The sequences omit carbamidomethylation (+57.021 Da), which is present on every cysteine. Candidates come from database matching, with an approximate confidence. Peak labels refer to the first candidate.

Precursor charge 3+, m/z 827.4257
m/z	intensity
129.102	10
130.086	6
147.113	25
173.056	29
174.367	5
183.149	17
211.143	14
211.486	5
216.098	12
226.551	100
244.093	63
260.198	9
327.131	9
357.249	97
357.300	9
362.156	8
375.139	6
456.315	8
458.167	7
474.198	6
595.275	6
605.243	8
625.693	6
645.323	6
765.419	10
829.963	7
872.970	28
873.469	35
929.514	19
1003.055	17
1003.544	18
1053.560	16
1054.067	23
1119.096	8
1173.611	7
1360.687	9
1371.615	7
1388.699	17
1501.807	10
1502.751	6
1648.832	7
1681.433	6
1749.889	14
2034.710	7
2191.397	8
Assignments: y1-18 129.102, y1-17 130.086, y1 147.113, b2 173.056, PL-28 internal 183.149, PL internal 211.143, a3 216.098, b3 244.093, y2 260.198, y3 357.249, b4 375.139, y4 456.315, b5-18 458.167, b6-18 605.243, y14^2 765.419, y16^2 872.970, y16^2 13C 873.469, y17^2 929.514, y18^2 1003.055, y19^2 1053.560, y19^2 13C 1054.067, y20^2 1119.096
Best hit: DGAMTFISQGARPNYQSSLVPLK, firm, 99%
Formula: C109H174N30O34S; Calculated monoisotopic mass: 2479.2529 Da; Bonds covered: 11 of 22; Order taken from the database: D1-G2, S8-Q9, G10-L19

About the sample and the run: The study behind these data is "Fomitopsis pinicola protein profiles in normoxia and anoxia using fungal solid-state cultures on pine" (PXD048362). The sample material stems from Fomitopsis pinicola. The proteins had been digested by trypsin. For these measurements the instrument was Orbitrap Exploris 480.